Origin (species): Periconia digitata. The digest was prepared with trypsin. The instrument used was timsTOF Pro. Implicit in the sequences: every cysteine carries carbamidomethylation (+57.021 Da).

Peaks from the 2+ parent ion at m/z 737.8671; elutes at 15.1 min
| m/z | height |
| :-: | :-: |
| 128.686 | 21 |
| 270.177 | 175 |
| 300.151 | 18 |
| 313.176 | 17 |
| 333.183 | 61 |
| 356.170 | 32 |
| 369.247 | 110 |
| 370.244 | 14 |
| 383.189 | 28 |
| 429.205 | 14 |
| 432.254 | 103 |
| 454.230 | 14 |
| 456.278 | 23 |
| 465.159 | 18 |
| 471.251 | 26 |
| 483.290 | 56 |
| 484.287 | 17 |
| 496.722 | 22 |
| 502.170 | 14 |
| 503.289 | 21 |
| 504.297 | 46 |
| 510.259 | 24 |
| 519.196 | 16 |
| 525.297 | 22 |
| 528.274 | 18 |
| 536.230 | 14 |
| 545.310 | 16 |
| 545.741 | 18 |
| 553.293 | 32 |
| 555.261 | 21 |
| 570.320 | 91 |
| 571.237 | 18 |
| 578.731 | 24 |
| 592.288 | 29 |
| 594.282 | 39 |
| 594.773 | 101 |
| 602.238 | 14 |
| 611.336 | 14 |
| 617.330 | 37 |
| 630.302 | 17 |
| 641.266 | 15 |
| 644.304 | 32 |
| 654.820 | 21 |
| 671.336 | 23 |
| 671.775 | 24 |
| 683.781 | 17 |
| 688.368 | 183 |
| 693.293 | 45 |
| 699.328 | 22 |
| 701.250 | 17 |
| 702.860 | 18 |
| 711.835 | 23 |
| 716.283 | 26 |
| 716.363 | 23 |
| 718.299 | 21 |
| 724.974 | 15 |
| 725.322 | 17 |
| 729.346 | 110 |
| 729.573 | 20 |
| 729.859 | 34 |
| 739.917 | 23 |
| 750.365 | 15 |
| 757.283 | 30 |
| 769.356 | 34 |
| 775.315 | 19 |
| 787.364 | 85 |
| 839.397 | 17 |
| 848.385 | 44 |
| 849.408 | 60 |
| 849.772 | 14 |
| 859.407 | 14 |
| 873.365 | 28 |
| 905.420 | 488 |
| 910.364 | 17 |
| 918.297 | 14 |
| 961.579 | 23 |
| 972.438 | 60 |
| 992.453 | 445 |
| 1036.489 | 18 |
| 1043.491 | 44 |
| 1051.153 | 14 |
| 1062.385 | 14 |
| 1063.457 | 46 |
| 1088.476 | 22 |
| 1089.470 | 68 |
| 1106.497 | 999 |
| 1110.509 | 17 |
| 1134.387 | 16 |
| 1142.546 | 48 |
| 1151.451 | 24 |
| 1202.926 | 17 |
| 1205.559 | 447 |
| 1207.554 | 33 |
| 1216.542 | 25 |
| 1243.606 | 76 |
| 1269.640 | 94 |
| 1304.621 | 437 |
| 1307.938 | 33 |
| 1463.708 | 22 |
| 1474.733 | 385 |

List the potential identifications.
AVVVNSGCANAVTGR, probability 0.99

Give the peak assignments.
y3: 333.183
y4: 432.254
y5: 503.289
y6: 617.330
y7: 688.368
y8: 848.385
y9: 905.420
y10: 992.453
y10^2: 496.722
y11: 1106.497
y12: 1205.559
y13: 1304.621
b3: 270.177
b4: 369.247
b5: 483.290
b6: 570.320
b8: 787.364
b10: 972.438
b11: 1043.491
b12: 1142.546
b13: 1243.606
y7-NH3: 671.336
y11-H2O: 1088.476
y11-NH3: 1089.470
y12-H2O^2: 594.282
y12-NH3^2: 594.773
y13-NH3^2: 644.304
b6-NH3: 553.293
b8-H2O: 769.356
prec-NH3^2: 729.346
prec: 1474.733

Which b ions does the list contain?
b3, b4, b5, b6, b8, b10, b11, b12 and b13.

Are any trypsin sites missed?
Missed cleavages: none.

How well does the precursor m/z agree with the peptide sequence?
The expected m/z is 737.8752, making the error -11.0 ppm.

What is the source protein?
Arginine biosynthesis bifunctional protein ArgJ, mitochondrial (PDIGIT_LOCUS7009, A0A9W4UFB0), residues 117 to 131.